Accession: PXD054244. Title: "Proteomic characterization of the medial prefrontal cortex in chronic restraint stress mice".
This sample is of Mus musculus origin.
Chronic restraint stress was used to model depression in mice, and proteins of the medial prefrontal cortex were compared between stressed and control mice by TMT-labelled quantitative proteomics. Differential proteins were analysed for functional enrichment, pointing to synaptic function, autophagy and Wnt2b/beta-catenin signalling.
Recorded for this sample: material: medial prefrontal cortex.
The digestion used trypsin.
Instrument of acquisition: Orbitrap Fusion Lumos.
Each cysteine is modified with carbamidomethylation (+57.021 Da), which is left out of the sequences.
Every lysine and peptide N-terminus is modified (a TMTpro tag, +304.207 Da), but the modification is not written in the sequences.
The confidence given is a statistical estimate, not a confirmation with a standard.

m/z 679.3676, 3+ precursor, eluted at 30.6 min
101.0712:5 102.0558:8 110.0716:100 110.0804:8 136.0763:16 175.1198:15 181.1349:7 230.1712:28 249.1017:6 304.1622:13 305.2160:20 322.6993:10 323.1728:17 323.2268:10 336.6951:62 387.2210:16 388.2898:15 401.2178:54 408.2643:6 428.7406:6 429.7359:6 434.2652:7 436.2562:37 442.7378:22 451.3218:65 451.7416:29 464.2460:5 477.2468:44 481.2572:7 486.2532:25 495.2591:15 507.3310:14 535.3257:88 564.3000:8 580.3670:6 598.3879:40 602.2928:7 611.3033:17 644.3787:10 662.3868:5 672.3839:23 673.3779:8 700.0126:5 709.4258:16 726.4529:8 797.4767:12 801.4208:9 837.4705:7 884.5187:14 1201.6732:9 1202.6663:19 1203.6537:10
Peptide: MVHETSYSAQFK, probability 99%
Formula: C79[13C]14H144N18[15N]4O26S
Bond coverage: 10 of 11
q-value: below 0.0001
From protein: Microtubule-associated protein 6 (Map6, Q7TSJ2)
Location: 459-470
Organism: Mus musculus
Stretches of unproven order: S8-A9
Fragment matches: Imm-Q (101.07) | Imm-E (102.06) | Imm-H (110.07) | Imm-Y (136.08) | cleaved tag (305.22) | b3++ (336.70) | b4++ (401.22) | a1 (408.26) | b1 (436.26) | b5-H2O++ (442.74) | y1 (451.32) | b5++ (451.74) | b6-H2O++ (486.25) | b6++ (495.26) | a2 (507.33) | b2 (535.33) | y2 (598.39) | b8-H2O++ (611.30) | b3 (672.38) | y3-NH3 (709.43) | y3 (726.45) | b4 (801.42) | y5 (884.52)